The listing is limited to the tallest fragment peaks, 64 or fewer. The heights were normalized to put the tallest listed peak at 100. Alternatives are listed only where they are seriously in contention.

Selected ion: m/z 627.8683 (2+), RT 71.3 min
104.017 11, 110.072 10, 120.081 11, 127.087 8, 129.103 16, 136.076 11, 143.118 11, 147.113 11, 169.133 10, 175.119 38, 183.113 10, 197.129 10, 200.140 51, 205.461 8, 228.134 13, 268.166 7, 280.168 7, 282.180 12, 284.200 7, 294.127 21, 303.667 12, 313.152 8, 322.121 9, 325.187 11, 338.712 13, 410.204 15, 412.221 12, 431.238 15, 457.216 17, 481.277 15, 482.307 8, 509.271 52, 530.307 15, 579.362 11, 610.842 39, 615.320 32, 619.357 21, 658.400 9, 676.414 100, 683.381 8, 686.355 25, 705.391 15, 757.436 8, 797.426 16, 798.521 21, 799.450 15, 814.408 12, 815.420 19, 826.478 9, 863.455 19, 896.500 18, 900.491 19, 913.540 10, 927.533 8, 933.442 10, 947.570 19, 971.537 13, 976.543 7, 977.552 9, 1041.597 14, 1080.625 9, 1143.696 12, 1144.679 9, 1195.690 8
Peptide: (cam)-RQDLLNVLAR
P(correct): 75%
Close rivals: something else 25%
Matched peaks: y1 (175.119), b3 (457.216), prec-NH3^2 (619.357), b5 (683.381), b6 (797.426), y7 (798.521), b7 (896.500), y8 (913.540), y9 (1041.597), b9 (1080.625)

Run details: Source organism: Homo sapiens. Sample conditions: material: cells; extract: anti-Flag immunoprecipitation. The protease used was trypsin. Instrument: Q Exactive HF, HCD.